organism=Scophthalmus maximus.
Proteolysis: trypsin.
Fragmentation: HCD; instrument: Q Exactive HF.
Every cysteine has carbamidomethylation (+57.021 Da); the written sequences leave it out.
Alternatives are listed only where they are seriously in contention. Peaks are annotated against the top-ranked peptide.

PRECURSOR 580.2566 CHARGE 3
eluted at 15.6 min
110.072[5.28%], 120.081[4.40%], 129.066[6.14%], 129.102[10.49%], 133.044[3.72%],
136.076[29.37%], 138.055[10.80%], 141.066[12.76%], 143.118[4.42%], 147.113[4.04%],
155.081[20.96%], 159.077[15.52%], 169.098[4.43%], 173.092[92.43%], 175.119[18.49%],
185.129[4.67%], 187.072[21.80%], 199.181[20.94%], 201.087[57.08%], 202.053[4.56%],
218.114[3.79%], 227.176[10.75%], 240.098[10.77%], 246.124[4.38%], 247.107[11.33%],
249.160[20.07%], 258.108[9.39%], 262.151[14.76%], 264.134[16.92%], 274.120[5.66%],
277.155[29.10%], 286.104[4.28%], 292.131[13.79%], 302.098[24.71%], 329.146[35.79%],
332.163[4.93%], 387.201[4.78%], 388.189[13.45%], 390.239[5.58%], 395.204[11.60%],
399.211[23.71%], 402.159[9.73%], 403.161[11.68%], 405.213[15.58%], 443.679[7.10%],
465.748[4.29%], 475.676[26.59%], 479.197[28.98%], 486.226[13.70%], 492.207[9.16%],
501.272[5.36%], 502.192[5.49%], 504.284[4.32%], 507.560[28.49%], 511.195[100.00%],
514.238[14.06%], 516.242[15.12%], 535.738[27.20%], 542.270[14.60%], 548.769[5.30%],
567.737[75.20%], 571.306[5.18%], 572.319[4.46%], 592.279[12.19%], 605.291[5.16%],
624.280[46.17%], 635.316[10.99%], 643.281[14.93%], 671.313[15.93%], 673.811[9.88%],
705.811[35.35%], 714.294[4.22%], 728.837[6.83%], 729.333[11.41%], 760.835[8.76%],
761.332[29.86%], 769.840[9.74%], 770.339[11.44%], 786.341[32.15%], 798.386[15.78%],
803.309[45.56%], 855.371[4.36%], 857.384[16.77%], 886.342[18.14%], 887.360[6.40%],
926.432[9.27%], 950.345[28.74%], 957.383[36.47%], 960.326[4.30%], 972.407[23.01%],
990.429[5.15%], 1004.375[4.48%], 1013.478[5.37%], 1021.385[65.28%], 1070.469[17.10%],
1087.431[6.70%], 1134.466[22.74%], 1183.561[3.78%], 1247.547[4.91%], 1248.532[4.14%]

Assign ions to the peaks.
175.119 = y1, 262.151 = y2, 399.211 = y3, 514.238 = y4, 643.281 = y5, 803.309 = y6, 402.159 = y6++, 950.345 = y7, 475.676 = y7++, 1021.385 = y8, 511.195 = y8++, 1134.466 = y9, 567.737 = y9++, 1247.547 = y10, 624.280 = y10++, 705.811 = y11++, 769.840 = y12++, 201.087 = b2, 329.146 = b3, 492.207 = b4, 605.291 = b5, 886.342 = y7-CH4SO, 443.679 = y7-CH4SO++, 957.383 = y8-CH4SO, 479.197 = y8-CH4SO++, 502.192 = y8-H2O++, 1070.469 = y9-CH4SO, 535.738 = y9-CH4SO++, 592.279 = y10-CH4SO++, 673.811 = y11-CH4SO++, 760.835 = y12-H2O++, 761.332 = y12-NH3++, 173.092 = a2, 185.129 = internal IA, 199.181 = internal LI-CO, 227.176 = internal LI, 240.098 = internal EQ-H2O, 249.160 = internal YL-CO, 258.108 = internal EQ, 264.134 = internal QY-CO, 277.155 = internal YL, 292.131 = internal QY, 332.163 = internal IAM(ox), 390.239 = internal YLI, 405.213 = internal QYL, 110.072 = H immonium, 133.044 = C(cam) immonium, 136.076 = Y immonium, 770.339 = y12++ isotope

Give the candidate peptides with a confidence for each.
AEQYLIAM(ox)CEDHSR
P(correct): 99%
Not ruled out: none close
Probably co-isolated: ADDADEFGYR [z=2] - 187.072 = b2, 302.098 = b3, 395.204 = y3, 542.270 = y4, 671.313 = y5, 786.341 = y6, 857.384 = y7, 972.407 = y8, 1087.431 = y9